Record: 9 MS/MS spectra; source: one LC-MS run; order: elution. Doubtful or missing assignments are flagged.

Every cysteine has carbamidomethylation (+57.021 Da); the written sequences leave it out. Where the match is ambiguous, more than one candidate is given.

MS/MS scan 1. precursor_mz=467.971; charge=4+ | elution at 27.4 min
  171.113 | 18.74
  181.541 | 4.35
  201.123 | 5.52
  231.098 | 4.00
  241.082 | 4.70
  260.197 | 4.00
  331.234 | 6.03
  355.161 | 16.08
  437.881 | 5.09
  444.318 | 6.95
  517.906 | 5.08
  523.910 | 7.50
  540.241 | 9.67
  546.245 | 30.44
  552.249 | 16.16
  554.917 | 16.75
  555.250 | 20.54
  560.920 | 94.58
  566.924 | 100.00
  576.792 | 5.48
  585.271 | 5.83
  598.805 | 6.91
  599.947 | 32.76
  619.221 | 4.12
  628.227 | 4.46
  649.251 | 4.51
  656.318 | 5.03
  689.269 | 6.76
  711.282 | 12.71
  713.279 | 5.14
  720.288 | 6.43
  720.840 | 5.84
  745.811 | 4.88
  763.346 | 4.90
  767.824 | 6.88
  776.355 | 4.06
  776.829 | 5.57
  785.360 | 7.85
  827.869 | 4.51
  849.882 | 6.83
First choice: AVEEEDKMTPEQLAIK plus a calcium ion in place of two protons (+37.947 Da), site not determined (90%)
What each peak is: b2 (171.113) | y2 (260.197) | y3 (331.234) | y11+++ (437.881) | y4 (444.318) | y13+++ (523.910) | y14+++ (566.924) | y10++ (598.805) | y15+++ (599.947) | b11++ (649.251) | y11++ (656.318) | b12++ (713.279) | y12++ (720.840) | y13-H2O++ (776.355) | y13++ (785.360) | y14++ (849.882)

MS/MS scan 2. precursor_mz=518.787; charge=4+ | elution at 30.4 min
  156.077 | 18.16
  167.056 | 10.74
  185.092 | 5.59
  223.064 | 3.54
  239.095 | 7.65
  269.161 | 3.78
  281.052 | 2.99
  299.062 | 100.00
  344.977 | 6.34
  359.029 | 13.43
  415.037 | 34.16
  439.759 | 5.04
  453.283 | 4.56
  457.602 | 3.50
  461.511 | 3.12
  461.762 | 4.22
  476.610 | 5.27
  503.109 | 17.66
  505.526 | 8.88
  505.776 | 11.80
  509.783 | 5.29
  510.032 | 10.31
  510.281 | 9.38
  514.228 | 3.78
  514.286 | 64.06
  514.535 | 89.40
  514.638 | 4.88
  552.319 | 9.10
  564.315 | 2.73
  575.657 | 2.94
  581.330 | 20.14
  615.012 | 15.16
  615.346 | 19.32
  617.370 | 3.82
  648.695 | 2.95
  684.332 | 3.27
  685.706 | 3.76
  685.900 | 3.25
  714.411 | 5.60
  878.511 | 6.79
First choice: QTTSNLGHLNKPSIQALIH (99%)
What each peak is: y1 (156.077) | internal-PS (185.092) | y2 (269.161) | y8++ (439.759) | y4 (453.283) | y12+++ (457.602) | y17++++ (461.511) | y17++++ 13C (461.762) | y13+++ (476.610) | b5-H2O (514.228) | p-H2O++++ (514.286) | p-NH3++++ (514.535) | y15+++ (552.319) | y5-NH3 (564.315) | y17+++ (615.012) | y17+++ 13C (615.346) | y11++ (617.370) | y18+++ (648.695) | b7-H2O (684.332) | y12++ (685.900) | y13++ (714.411) | y8 (878.511)

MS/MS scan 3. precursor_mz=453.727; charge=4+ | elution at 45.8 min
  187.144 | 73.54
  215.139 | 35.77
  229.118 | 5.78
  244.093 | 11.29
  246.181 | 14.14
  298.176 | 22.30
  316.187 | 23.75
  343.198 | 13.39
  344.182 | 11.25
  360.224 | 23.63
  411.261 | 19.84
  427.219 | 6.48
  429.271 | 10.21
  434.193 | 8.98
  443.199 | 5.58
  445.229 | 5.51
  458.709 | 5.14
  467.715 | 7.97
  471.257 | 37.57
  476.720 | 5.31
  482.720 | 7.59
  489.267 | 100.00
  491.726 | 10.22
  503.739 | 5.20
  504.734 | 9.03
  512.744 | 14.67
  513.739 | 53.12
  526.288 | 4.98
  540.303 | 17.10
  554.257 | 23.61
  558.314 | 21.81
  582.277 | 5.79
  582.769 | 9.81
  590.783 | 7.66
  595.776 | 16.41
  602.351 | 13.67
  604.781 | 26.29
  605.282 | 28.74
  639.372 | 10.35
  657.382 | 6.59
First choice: TITLEVEPSDTIENVK plus an aluminium ion in place of three protons (+23.958 Da), site not determined (90%)
What each peak is: a2 (187.144) | b2 (215.139) | internal-EV (229.118) | internal-EN (244.093) | y2 (246.181) | b3-H2O (298.176) | b3 (316.187) | y3-NH3 (343.198) | internal-TLE (344.182) | y3 (360.224) | b4-H2O (411.261) | b4 (429.271) | y4-H2O (471.257) | y4 (489.267) | b5-H2O (540.303) | b5 (558.314) | y5 (602.351) | b6-H2O (639.372) | b6 (657.382)

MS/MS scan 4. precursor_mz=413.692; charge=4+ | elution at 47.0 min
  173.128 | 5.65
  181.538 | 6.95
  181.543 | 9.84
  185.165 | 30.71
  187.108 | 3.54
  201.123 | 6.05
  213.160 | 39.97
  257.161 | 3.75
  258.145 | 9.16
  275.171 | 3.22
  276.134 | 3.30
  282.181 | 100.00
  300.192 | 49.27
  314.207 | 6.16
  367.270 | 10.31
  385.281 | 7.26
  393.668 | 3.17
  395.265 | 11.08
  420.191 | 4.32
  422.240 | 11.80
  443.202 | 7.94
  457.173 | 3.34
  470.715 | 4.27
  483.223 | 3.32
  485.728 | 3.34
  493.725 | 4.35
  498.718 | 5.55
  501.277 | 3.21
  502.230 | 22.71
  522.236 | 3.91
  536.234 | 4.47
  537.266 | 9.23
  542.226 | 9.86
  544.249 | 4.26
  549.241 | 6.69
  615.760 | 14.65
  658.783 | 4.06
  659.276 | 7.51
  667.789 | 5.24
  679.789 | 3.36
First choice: FGIQAQMVTTDFQK and a calcium ion in place of two protons (+37.947 Da), position not fixed by the fragments (40%)
What each peak is: y2-H2O (257.161) | y2-NH3 (258.145) | y2 (275.171) | y3 (422.240) | y11-H2O++ (658.783) | y11-NH3++ (659.276) | y11++ (667.789)

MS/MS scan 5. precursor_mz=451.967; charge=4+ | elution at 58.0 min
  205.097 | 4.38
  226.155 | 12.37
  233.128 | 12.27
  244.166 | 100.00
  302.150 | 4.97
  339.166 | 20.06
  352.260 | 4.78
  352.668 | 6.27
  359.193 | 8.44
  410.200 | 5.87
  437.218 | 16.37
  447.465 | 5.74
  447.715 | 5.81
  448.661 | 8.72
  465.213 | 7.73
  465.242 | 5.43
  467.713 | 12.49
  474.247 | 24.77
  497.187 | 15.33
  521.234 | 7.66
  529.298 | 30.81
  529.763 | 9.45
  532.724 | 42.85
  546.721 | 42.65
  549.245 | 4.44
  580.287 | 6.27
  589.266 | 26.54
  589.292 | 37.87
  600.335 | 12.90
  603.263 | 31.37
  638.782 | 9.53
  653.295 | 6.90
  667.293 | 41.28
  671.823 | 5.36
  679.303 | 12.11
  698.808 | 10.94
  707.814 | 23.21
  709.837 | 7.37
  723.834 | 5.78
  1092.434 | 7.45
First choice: FGPYYTEPVIAGLDPK with a calcium ion in place of two protons (+37.947 Da); the site is not settled (90%)
What each peak is: b2 (205.097) | y2-H2O (226.155) | y2 (244.166) | b3 (302.150) | y3 (359.193) | a4 (437.218) | p-H2O++++ (447.465) | p-NH3++++ (447.715) | b4 (465.213) | y5 (529.298) | y10-H2O++ (529.763) | y11-H2O++ (580.287) | y11++ (589.292) | y6 (600.335) | b9 (1092.434)

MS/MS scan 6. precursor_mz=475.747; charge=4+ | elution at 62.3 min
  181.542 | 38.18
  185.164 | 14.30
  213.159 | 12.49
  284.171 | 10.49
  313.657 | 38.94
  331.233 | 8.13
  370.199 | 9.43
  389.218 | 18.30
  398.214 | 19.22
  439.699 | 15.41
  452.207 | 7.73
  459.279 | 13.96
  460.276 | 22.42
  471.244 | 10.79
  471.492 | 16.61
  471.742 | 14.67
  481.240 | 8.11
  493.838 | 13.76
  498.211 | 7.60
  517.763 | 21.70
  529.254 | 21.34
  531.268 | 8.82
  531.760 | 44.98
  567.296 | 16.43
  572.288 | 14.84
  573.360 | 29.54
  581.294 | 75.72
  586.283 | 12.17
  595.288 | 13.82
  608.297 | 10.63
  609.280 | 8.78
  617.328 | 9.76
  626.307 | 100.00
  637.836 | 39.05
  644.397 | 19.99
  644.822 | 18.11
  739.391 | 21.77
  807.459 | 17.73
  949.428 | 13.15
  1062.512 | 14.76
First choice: QIQELVEAIVLPMNHK plus a calcium ion in place of two protons (+37.947 Da), site not determined (90%)
What each peak is: internal-LV-CO (185.164) | internal-LV (213.159) | y2 (284.171) | y5++ (313.657) | y6++ (370.199) | y3 (398.214) | p-H2O++++ (471.244) | p-NH3++++ (471.492) | p-NH3++++ 13C (471.742) | b4-H2O (481.240) | y4 (529.254) | y10-H2O++ (586.283) | y10++ (595.288) | y5-NH3 (609.280) | y5 (626.307) | y11++ (644.822) | y6 (739.391) | b8 (949.428) | b9 (1062.512)

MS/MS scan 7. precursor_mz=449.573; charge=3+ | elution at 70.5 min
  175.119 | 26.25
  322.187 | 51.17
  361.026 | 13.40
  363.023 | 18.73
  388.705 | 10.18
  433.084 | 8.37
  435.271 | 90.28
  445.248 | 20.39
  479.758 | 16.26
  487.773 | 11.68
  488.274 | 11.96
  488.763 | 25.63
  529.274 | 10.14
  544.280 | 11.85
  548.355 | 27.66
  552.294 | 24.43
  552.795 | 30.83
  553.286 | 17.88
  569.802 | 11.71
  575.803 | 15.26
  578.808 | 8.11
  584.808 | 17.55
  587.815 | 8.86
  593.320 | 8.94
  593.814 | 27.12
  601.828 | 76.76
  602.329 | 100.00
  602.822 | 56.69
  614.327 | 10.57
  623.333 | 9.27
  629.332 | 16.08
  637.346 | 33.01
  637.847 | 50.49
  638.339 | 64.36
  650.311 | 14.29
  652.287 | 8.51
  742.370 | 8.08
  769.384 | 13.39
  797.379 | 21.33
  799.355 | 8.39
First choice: unidentified

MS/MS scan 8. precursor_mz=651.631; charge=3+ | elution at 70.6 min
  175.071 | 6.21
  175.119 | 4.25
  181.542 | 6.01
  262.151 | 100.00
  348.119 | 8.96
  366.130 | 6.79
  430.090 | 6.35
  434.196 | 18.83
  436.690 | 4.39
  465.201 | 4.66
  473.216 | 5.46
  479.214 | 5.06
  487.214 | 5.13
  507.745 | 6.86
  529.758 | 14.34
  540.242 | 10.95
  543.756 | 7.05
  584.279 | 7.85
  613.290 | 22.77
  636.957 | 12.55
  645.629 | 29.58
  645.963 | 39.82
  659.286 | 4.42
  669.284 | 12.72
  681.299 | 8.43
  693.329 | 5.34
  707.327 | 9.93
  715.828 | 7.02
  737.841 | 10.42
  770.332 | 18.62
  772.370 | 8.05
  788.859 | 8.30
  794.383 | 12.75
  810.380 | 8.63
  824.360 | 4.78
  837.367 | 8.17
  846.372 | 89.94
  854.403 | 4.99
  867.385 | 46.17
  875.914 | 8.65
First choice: DSYLILETLPTEYDSR with a calcium ion in place of two protons (+37.947 Da); the site is not settled (90%)
What each peak is: a2 (175.071) | y1 (175.119) | y2 (262.151) | b3-H2O (348.119) | b3 (366.130) | y7++ (434.196) | b4 (479.214) | y4 (540.242) | y14+++ (584.279) | y15+++ (613.290) | p-H2O+++ (645.629) | p-H2O+++ 13C (645.963) | y5 (669.284) | y11++ (681.299) | y12++ (737.841) | y6 (770.332) | y13++ (794.383) | y7 (867.385) | y14++ (875.914)

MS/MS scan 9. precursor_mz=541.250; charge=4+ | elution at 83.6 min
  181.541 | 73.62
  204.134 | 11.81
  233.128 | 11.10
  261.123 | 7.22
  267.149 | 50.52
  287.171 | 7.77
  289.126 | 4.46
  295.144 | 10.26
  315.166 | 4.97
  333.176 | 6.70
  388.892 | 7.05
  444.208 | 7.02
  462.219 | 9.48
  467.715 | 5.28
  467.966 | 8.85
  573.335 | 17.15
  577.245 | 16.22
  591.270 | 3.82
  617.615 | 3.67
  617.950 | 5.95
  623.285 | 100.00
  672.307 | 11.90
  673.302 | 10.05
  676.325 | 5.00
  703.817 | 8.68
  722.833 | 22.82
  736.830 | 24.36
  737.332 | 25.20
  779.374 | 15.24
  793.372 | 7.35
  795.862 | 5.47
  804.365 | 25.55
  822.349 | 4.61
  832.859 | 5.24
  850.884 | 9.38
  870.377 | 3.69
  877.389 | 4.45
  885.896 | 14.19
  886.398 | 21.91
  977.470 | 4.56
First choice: no peptide assigned

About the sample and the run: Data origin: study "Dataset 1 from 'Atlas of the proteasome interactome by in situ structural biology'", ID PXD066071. Species: Homo sapiens. Recorded for this sample: treatment: in situ SDA crosslinking with UV; fraction: SEC fraction 8. Digestion of the proteins employed trypsin. Acquisition instrument: Orbitrap Eclipse.